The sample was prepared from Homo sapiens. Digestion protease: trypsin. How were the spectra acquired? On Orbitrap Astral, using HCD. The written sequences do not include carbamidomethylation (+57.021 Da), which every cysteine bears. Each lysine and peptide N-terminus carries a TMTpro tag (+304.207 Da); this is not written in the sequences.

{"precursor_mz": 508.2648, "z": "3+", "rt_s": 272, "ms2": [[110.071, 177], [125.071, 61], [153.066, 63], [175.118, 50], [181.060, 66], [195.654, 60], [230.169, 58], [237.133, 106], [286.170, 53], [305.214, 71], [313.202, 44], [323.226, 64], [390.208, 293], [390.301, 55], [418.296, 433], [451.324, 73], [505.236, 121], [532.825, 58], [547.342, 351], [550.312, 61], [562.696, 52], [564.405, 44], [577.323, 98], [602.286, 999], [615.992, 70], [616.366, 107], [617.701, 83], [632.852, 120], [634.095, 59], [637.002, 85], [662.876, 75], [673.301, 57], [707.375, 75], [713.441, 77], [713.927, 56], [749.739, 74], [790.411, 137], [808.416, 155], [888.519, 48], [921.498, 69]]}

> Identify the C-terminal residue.
Arginine, written R.

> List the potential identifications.
LECTLPDGTGR, probability 99%

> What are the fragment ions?
- 175.118: y1
- 305.214: whole tag
- 390.208: y4
- 390.301: a1
- 418.296: b1
- 505.236: y5
- 547.342: b2
- 602.286: y6
- 707.375: b3
- 790.411: b4-H2O
- 808.416: b4
- 921.498: b5

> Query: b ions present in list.
b1, b2, b3, b4 and b5.

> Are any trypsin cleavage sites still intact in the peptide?
There are none.

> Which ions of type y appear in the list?
y1, y4, y5 and y6.